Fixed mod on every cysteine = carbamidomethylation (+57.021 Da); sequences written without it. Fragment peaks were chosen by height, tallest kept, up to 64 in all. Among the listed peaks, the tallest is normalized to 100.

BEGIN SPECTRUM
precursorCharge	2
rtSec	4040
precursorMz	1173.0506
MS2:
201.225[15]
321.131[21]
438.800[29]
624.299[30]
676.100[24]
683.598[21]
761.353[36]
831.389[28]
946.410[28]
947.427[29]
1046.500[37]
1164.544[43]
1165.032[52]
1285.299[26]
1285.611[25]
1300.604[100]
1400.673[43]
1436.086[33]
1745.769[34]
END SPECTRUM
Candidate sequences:
* KMEIVDDDVPSFHAHGYQEK [0.90]
Molecular formula: C103H153N27O34S; Calculated monoisotopic mass: 2344.0794 Da; Mass error: +3.1 ppm; Matched intensity: 34%; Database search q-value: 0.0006; Species: Mus musculus
Peak identities: y5 (624.299), y6 (761.353), b7 (831.389), b8 (946.410), y11 (1300.604)

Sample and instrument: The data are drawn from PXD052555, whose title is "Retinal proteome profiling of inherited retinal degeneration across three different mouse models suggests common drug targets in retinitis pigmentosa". Sample: Mus musculus. Experimental condition: material: retina; genotype: Pde6b rd10 homozygous; health: retinitis pigmentosa model; time: postnatal day 38; setting: dark rearing to postnatal day 28, then cyclic light rearing for 9 days; sex: female. The sample was digested using trypsin. Mass spectrometer: Q Exactive. Fragmentation method: HCD.